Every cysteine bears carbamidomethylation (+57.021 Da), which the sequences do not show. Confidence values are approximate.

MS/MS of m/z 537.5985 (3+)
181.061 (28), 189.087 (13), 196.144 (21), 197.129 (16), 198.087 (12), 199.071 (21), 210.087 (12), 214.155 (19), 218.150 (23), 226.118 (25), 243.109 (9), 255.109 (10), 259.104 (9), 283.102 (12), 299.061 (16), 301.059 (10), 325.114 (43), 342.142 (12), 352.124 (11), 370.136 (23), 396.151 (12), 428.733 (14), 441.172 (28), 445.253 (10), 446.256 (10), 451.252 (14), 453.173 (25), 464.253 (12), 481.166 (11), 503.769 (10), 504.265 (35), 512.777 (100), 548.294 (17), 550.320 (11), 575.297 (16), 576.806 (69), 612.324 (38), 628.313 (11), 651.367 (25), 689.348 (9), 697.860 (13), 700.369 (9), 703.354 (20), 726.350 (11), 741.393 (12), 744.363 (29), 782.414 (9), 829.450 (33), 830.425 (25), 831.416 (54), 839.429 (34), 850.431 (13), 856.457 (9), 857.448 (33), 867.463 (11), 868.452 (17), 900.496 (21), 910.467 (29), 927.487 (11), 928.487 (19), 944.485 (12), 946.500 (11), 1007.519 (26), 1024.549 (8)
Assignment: ESGNAGAPAGMTVHRR (confidence 90%)
Modifications: none | Molecular formula: C64H107N25O22S | Protein match: Uncharacterized protein (LMXM_13_0850, E9APA9) | Protein positions: 572-587 | Organism: Leishmania mexicana | Neutral mass: 1609.774 Da | Residues whose order the peaks leave open: E1-S2, G3-N4, G10-R16
What each peak is:
512.777	y9++
576.806	y11++
612.324	y12++
504.265	y9-NH3++
839.429	y7-NH3
910.467	y8-NH3
441.172	b5-H2O
1007.519	y9-NH3
226.118	int. GAP
651.367	y5-NH3
370.136	b4-H2O
199.071	b2-H2O
548.294	y10++
451.252	y3-NH3
428.733	y7++
697.860	y14++
189.087	a2
464.253	y8++
927.487	y8
550.320	y4-NH3
503.769	y9-H2O++
856.457	y7
259.104	int. SGN
782.414	y6-NH3
689.348	y14-NH3++
243.109	int. GNA
1024.549	y9

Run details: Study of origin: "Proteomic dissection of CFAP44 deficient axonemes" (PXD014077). This sample is of Leishmania mexicana MHOM/GT/2001/U1103 origin. Conditions of this sample: strain: MHOM/GT/2001/U1103 Cas9 T7; material: flagellar skeletons (axonemes) of promastigotes; genotype: parental (Cas9 T7); extract: detergent- and salt-insoluble flagellar skeleton fraction. Protease used: trypsin. The mass spectrometer used was Q Exactive, with HCD as the fragmentation method.